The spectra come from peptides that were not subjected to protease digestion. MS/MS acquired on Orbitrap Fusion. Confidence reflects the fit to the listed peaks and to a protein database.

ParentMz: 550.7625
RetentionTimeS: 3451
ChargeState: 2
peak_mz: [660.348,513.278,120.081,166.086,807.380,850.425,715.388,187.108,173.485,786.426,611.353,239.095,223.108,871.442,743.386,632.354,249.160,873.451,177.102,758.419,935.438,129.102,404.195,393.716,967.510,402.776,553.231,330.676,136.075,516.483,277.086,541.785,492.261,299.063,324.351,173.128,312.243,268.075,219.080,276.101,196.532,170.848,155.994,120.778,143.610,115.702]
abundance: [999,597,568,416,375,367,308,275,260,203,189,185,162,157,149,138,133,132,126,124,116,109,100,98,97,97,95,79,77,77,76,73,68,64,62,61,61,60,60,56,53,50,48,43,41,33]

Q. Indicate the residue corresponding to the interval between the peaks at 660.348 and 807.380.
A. The two peaks differ by 147.032; this matches methionine (M) with oxidation, residue mass 147.035.

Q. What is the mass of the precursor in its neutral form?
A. Applying (m/z − 1.00728) × 2 yields 1099.510 Da.

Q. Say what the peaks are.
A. y1 at 166.086, y2 at 223.108, b4 at 513.278, b5 at 660.348, b5^2 at 330.676, b6 at 807.380, b6^2 at 404.195, b8 at 935.438, b6-CH4SO at 743.386, b8-CH4SO at 871.442, a5 at 632.354, M(ox)A internal at 219.080, M(ox)AG internal at 276.101, Imm-F at 120.081

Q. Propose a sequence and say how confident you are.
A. RLNEFM(ox)AGF
Chance of being right: 99%

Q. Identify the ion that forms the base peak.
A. The ion observed at m/z 660.348 is b5. It represents the first 5 residues (RLNEF), charge 1+.

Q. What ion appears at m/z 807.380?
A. m/z 807.380 is b6: the first 6 residues (RLNEFM), charge 1+.